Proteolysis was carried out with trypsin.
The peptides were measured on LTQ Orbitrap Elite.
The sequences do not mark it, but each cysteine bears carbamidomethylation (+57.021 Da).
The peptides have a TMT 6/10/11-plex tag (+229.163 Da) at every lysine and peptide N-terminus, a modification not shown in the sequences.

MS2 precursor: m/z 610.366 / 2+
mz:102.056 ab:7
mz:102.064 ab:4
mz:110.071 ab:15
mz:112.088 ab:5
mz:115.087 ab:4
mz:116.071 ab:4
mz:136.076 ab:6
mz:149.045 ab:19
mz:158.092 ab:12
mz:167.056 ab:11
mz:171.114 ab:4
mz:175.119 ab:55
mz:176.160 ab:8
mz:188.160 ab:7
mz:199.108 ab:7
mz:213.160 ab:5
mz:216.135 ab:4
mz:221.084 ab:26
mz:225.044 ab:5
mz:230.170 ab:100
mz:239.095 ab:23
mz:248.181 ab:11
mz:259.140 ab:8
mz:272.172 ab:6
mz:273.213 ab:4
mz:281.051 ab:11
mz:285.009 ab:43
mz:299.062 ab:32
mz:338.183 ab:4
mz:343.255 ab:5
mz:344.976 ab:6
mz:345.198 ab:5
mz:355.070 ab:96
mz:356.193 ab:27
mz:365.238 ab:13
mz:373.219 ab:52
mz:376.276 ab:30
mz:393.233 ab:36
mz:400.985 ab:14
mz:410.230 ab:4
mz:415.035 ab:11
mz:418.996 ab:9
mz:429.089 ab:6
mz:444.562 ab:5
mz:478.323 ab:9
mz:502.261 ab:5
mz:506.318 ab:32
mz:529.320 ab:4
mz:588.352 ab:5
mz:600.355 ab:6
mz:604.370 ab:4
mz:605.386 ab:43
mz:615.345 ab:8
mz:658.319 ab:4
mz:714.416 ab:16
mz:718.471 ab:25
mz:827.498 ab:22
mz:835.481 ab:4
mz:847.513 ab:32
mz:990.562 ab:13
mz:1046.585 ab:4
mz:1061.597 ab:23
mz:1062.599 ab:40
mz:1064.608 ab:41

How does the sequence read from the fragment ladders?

The precursor appears at m/z 610.366 with charge 2+; its neutral mass is 1218.717 Da.

From a start of water plus a proton (19.018), the y ions read from the C-terminal end:
y1 175.119: +156.101 = R
y3 373.219: +198.100 = perhaps P + T (order unknown)
y4 502.261: +129.042 = E
y5 615.345: +113.084 = L/I
y6 714.416: +99.071 = V
y7 827.498: +113.082 = L/I
From the last y ion to the whole peptide (MH+): 392.23 = Y with the terminal +229.16

b ladder as read from the N-terminus, with a proton (1.007) as the base:
b1 393.233: +392.226 = Y with the terminal +229.16
b2 506.318: +113.085 = L/I
b3 605.386: +99.068 = V
b4 718.471: +113.085 = L/I
b5 847.513: +129.042 = E
From the final b ion to the full peptide (MH+, water subtracted): 354.20 = unidentified residues

Reading, N- to C-terminus: YLVLE(198.100 Da)R (unresolved stretches are given as masses). Any L could be I.

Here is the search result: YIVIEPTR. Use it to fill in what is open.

PT weighs 198.100, for the gap of 198.100.
Calculated mass 1218.718 Da; observed 1218.717 Da.

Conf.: high, 99%
Fragment annotation:
- 102.056: imm. E
- 112.088: imm. R-NH3
- 136.076: imm. Y
- 158.092: y1-NH3
- 175.119: y1
- 230.170: cleaved tag
- 259.140: y2-NH3
- 356.193: y3-NH3
- 365.238: a1
- 373.219: y3
- 393.233: b1
- 478.323: a2
- 502.261: y4
- 506.318: b2
- 605.386: b3
- 615.345: y5
- 714.416: y6
- 718.471: b4
- 827.498: y7
- 847.513: b5